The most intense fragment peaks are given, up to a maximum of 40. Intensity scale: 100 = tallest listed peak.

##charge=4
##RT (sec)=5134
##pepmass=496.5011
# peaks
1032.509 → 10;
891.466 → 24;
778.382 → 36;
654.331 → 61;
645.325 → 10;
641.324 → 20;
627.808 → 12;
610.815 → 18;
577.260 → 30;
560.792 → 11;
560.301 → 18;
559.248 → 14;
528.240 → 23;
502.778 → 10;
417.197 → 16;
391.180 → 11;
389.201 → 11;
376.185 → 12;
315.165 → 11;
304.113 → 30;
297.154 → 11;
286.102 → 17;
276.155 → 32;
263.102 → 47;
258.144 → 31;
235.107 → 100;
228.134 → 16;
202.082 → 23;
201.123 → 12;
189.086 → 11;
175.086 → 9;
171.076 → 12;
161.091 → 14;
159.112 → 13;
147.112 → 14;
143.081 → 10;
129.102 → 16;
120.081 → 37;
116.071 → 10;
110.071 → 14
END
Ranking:
1. DFLNSVSTDIIHLHDEK | almost certain
Error: +0.4 ppm
Cleavages seen: 13 of 16
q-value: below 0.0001
From protein: ABC transporter domain-containing protein (AXG93_4343s1270, A0A176VU79)
Protein positions: 384-400
Species: Marchantia polymorpha
Neutral mass: 1981.975 Da
Order taken from the database: D1-F2, N4-S5, T8-D9
Fragment annotation:
147.112,y1
276.155,y2
391.180,y3
528.240,y4
641.324,y5
778.382,y6
891.466,y7
502.778,y8++
610.815,y10++
654.331,y11++
263.102,b2
376.185,b3
577.260,b5
129.102,y1-H2O
258.144,y2-H2O
645.325,y11-H2O++
559.248,b5-H2O
235.107,a2
161.091,int. ST-CO
171.076,int. ST-H2O
189.086,int. ST
202.082,int. NS
228.134,int. LN
286.102,int. STD-H2O
297.154,int. LNS-H2O
304.113,int. STD
315.165,int. LNS
417.197,int. STDI
110.071,imm(H)
120.081,imm(F)

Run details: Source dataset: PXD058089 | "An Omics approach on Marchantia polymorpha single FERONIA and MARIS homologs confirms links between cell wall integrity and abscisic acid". The sample under study is from Marchantia polymorpha. The sample: run type: fraction series; material: thallus with rhizoids; pooled conditions: Tak-1, Tak-2, Mpfer-1, Mpmri-1; extract: strong cation exchange fractionation; fraction: SCX fraction 8. Digestion of the proteins employed trypsin. Fragmentation was carried out by HCD, with Q Exactive Plus as the instrument.